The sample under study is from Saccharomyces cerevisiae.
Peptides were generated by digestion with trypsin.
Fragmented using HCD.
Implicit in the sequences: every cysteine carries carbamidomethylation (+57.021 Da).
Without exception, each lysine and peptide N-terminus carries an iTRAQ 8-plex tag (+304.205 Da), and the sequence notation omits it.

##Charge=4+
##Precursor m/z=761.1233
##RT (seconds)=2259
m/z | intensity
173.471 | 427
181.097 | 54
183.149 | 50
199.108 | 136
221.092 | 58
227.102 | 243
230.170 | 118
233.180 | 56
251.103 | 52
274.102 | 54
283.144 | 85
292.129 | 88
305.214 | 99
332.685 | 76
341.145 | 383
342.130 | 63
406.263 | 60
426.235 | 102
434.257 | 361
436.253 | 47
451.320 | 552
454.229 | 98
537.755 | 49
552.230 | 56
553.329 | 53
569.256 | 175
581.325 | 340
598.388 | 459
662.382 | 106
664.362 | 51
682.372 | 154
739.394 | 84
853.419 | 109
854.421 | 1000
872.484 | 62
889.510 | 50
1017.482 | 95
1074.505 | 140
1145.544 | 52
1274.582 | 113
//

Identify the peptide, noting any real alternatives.
1) EFTGDYGAEPENIDFYQYFK, probability 99%

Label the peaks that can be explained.
m/z 199.108: int(EP-CO)
m/z 221.092: int(YG)
m/z 227.102: int(EP)
m/z 274.102: int(TGD)
m/z 292.129: int(YQ)
m/z 305.214: intact tag
m/z 341.145: int(PEN)
m/z 406.263: a1
m/z 434.257: b1
m/z 451.320: y1
m/z 454.229: int(PENI)
m/z 553.329: a2
m/z 569.256: int(PENID)
m/z 581.325: b2
m/z 598.388: y2
m/z 664.362: b3-H2O
m/z 682.372: b3
m/z 739.394: b4
m/z 854.421: b5
m/z 872.484: y4-NH3
m/z 889.510: y4
m/z 1017.482: b6
m/z 1074.505: b7
m/z 1145.544: b8
m/z 1274.582: b9

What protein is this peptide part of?
Homocysteine S-methyltransferase 2 (SAM4, Q08985), residues 136 to 155.

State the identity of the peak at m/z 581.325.
The ion b2 accounts for m/z 581.325: the first 2 residues (EF), charge 1+.

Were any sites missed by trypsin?
Missed cleavages: none.

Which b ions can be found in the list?
b1, b2, b3, b4, b5, b6, b7, b8 and b9.